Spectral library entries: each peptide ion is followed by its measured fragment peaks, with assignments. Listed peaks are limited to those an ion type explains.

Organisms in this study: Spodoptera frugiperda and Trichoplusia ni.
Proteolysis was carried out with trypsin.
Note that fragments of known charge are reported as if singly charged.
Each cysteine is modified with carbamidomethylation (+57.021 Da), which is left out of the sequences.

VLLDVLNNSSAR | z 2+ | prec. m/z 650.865
m/z 158.09, abundance 40, id y1-NH3
m/z 159.08, abundance 27, id internal SA
m/z 175.12, abundance 257, id y1
m/z 185.16, abundance 1000, id a2
m/z 187.11, abundance 67, id internal DV-CO
m/z 199.18, abundance 152, id internal LL-CO
m/z 200.14, abundance 25, id internal LN-CO
m/z 201.12, abundance 87, id internal LD-CO
m/z 213.16, abundance 771, id b2
m/z 215.10, abundance 55, id internal DV
m/z 227.18, abundance 77, id internal LL
m/z 228.13, abundance 50, id internal LN
m/z 229.12, abundance 114, id internal LD
m/z 246.16, abundance 79, id y2
m/z 326.24, abundance 41, id b3
m/z 328.19, abundance 180, id internal LDV
m/z 333.19, abundance 111, id y3
m/z 342.20, abundance 163, id internal LLD
m/z 420.22, abundance 74, id y4
m/z 441.27, abundance 178, id b4
m/z 517.24, abundance 28, id y5-NH3
m/z 534.26, abundance 107, id y5
m/z 631.28, abundance 63, id y6-NH3
m/z 648.31, abundance 506, id y6
m/z 744.36, abundance 71, id y7-NH3
m/z 761.39, abundance 731, id y7
m/z 843.44, abundance 35, id y8-NH3
m/z 860.46, abundance 443, id y8
m/z 958.46, abundance 65, id y9-NH3
m/z 975.48, abundance 729, id y9
m/z 1071.55, abundance 56, id y10-NH3
m/z 1088.57, abundance 712, id y10
m/z 1201.66, abundance 49, id y11
Probability: 0.98

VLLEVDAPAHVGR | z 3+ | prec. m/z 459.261
m/z 110.07, abundance 62, id imm(H)
m/z 112.09, abundance 20, id imm(R-NH3)
m/z 158.09, abundance 60, id y1-NH3
m/z 175.12, abundance 272, id y1
m/z 185.16, abundance 645, id a2
m/z 213.16, abundance 300, id b2
m/z 232.14, abundance 99, id y2
m/z 234.64, abundance 80, id y4++
m/z 306.15, abundance 33, id internal PAH
m/z 326.13, abundance 123, id internal EVD-H2O
m/z 331.21, abundance 98, id y3
m/z 344.15, abundance 35, id internal EVD
m/z 356.22, abundance 51, id internal LLE
m/z 405.22, abundance 28, id internal PAHV
m/z 451.24, abundance 18, id y4-NH3
m/z 468.27, abundance 124, id y4
m/z 539.30, abundance 178, id y5
m/z 619.33, abundance 26, id y6-NH3
m/z 636.36, abundance 1000, id y6
m/z 690.36, abundance 27, id y7-NH3
m/z 707.39, abundance 539, id y7
m/z 822.42, abundance 383, id y8
m/z 903.48, abundance 22, id y9-H2O
m/z 921.49, abundance 220, id y9
m/z 1032.52, abundance 64, id y10-H2O
m/z 1050.53, abundance 78, id y10
Probability: 0.99

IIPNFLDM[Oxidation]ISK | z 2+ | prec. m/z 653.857
m/z 120.08, abundance 234, id imm(F)
m/z 129.10, abundance 169, id y1-H2O
m/z 130.09, abundance 115, id y1-NH3
m/z 147.11, abundance 183, id y1
m/z 183.15, abundance 23, id internal IP-CO
m/z 184.11, abundance 185, id internal PN-CO
m/z 199.18, abundance 1000, id a2
m/z 201.12, abundance 41, id internal IS
m/z 211.14, abundance 16, id internal IP
m/z 212.10, abundance 829, id internal PN
m/z 216.13, abundance 65, id y2-H2O
m/z 227.18, abundance 176, id b2
m/z 233.13, abundance 25, id internal M[Oxidation]I-CO
m/z 234.12, abundance 46, id internal NF-CO
m/z 234.14, abundance 278, id y2
m/z 261.13, abundance 34, id internal M[Oxidation]I
m/z 262.12, abundance 33, id internal NF
m/z 263.07, abundance 80, id internal DM[Oxidation]
m/z 347.23, abundance 84, id y3
m/z 348.16, abundance 25, id internal M[Oxidation]IS
m/z 359.17, abundance 338, id internal PNF
m/z 375.20, abundance 18, id internal NFL
m/z 376.15, abundance 87, id internal LDM[Oxidation]
m/z 430.27, abundance 145, id y4-CH4SO
m/z 463.18, abundance 21, id internal DM[Oxidation]IS
m/z 472.26, abundance 75, id internal IPNF
m/z 490.23, abundance 28, id internal NFLD
m/z 494.26, abundance 215, id y4
m/z 523.22, abundance 39, id internal FLDM[Oxidation]
m/z 545.29, abundance 200, id y5-CH4SO
m/z 587.28, abundance 155, id internal PNFLD
m/z 609.29, abundance 306, id y5
m/z 658.37, abundance 161, id y6-CH4SO
m/z 722.37, abundance 238, id y6
m/z 734.32, abundance 79, id internal PNFLDM[Oxidation]
m/z 805.44, abundance 312, id y7-CH4SO
m/z 869.44, abundance 375, id y7
m/z 919.49, abundance 286, id y8-CH4SO
m/z 966.46, abundance 73, id y8-NH3
m/z 983.49, abundance 333, id y8
m/z 1016.54, abundance 561, id y9-CH4SO
m/z 1062.53, abundance 26, id y9-H2O
m/z 1063.51, abundance 76, id y9-NH3
m/z 1080.54, abundance 560, id y9
Probability: 0.99

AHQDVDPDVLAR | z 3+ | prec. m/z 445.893
m/z 110.07, abundance 480, id imm(H)
m/z 112.09, abundance 54, id imm(R-NH3)
m/z 157.11, abundance 36, id y1-H2O
m/z 157.13, abundance 63, id internal LA-CO
m/z 158.09, abundance 150, id y1-NH3
m/z 175.12, abundance 776, id y1
m/z 181.11, abundance 151, id a2
m/z 185.09, abundance 195, id internal DP-CO
m/z 185.13, abundance 68, id internal LA
m/z 185.16, abundance 64, id internal VL-CO
m/z 187.11, abundance 73, id internal DV-CO
m/z 209.10, abundance 1000, id b2
m/z 213.09, abundance 584, id internal DP
m/z 213.16, abundance 49, id internal VL
m/z 215.10, abundance 86, id internal DV
m/z 226.60, abundance 37, id b4++
m/z 229.13, abundance 179, id y2-NH3
m/z 244.09, abundance 73, id internal QD
m/z 246.16, abundance 326, id y2
m/z 266.12, abundance 60, id internal HQ
m/z 312.16, abundance 148, id internal VDP
m/z 328.11, abundance 59, id internal DPD
m/z 328.19, abundance 34, id internal DVL
m/z 337.16, abundance 296, id b3
m/z 342.21, abundance 90, id y3-NH3
m/z 343.16, abundance 49, id internal QDV
m/z 359.24, abundance 711, id y3
m/z 381.15, abundance 71, id internal HQD
m/z 435.16, abundance 58, id b4-NH3
m/z 452.19, abundance 625, id b4
m/z 458.31, abundance 886, id y4
m/z 480.22, abundance 26, id b9-H2O++
m/z 523.26, abundance 421, id a5
m/z 534.23, abundance 36, id b5-NH3
m/z 551.26, abundance 223, id b5
m/z 555.33, abundance 32, id y5-H2O
m/z 573.34, abundance 752, id y5
m/z 648.27, abundance 26, id b6-H2O
m/z 649.26, abundance 44, id b6-NH3
m/z 652.38, abundance 30, id y6-H2O
m/z 666.28, abundance 361, id b6
m/z 670.39, abundance 885, id y6
m/z 878.36, abundance 77, id b8
Probability: 0.99